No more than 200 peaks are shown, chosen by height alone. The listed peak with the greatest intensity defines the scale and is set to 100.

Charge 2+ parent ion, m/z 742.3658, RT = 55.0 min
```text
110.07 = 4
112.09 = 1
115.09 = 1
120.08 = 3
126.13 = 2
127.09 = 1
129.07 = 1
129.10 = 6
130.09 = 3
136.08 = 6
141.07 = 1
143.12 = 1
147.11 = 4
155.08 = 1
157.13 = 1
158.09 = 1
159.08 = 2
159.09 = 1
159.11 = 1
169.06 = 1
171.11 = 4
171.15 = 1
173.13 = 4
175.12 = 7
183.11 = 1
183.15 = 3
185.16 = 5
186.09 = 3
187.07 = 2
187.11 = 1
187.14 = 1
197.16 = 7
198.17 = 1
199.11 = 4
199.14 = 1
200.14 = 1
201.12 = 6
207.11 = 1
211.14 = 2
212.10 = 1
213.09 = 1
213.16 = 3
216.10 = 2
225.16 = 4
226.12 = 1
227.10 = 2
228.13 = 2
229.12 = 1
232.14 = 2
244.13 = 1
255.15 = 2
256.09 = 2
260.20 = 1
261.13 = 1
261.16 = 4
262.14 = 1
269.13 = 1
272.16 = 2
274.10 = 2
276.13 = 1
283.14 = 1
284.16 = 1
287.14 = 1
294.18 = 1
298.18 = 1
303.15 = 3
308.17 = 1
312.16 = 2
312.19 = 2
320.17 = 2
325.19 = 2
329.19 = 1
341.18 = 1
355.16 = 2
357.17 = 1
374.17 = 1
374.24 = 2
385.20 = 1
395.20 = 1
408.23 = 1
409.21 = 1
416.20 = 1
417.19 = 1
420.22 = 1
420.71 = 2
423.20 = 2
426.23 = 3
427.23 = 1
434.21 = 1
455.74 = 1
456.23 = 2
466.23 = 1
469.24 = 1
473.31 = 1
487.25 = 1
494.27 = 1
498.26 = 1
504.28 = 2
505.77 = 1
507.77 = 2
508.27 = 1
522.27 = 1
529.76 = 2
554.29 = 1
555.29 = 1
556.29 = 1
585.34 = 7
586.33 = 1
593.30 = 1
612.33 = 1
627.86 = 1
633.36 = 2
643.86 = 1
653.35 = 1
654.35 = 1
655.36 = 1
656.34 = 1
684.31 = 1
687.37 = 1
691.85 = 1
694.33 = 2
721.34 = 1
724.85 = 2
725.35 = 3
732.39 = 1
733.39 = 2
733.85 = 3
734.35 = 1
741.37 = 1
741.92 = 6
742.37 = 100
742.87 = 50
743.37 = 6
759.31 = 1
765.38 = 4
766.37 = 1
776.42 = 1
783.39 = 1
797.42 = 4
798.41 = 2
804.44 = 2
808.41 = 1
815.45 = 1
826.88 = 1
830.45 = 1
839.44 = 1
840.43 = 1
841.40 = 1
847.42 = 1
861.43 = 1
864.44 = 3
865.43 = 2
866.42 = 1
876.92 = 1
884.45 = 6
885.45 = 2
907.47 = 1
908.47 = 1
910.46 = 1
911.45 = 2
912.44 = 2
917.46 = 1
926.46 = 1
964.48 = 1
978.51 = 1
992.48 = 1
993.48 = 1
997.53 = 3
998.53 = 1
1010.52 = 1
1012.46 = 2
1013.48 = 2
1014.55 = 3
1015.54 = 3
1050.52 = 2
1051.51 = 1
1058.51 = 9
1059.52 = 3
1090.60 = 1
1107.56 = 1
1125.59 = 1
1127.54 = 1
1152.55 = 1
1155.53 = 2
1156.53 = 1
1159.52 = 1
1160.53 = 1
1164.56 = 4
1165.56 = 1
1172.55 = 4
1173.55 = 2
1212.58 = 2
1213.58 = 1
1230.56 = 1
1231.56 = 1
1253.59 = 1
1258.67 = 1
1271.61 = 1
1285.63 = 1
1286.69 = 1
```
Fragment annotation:
ion	m/z
y1+	175.12
y3+	329.19
y6+	694.33
y7+	765.38
y8+	864.44
y9+	1050.52
y10+	1164.56
b2+	320.17
b3+	434.21
b7+	861.43
b8+	992.48
b9+	1155.53
y1-NH3+	158.09
y2-NH3+	255.15
y8-NH3+	847.42
b2-NH3+	303.15
b3-H2O+	416.20
b3-NH3+	417.19
a8+	964.48
a9+	1127.54
precursor-NH3++	733.85
precursor++	742.37
R-NH3 immonium	112.09
Y immonium	136.08
W immonium	159.09
precursor-NH3++ isotope	734.35
precursor++ isotope	742.87
precursor++ 2nd isotope	743.37
b8+ isotope	993.48
b9+ isotope	1156.53
y10+ isotope	1165.56
Best candidate: YRNWVAAMYGPR
Posterior probability: 0.99
PTMs: none
Theoretical neutral mass: 1482.7190 Da
Error: -1.3 ppm
Matched intensity: 44%
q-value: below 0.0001
Protein: Aminopeptidase (MXAN_1197, Q1DD17)
Position in protein: 657-668
Species: Myxococcus xanthus
Residues whose order the peaks leave open: Y1-R2, G10-P11
Probably co-isolated: SLASQLSPDPELAR (2+, m/z 742.39): b2+ 201.12, b5+ 487.25, y5+ 585.34, y7+ 797.42, y8+ 884.45, y9+ 997.53, y10+ 1125.59

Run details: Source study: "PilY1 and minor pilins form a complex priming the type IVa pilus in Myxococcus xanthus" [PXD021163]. Sample from Myxococcus xanthus DK 1622. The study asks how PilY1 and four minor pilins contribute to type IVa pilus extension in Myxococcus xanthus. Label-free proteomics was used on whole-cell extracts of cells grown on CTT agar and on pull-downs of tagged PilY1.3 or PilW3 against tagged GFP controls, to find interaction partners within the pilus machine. The sample: strain: DK1622 derivative. Digest: trypsin. Spectrometer: Q Exactive.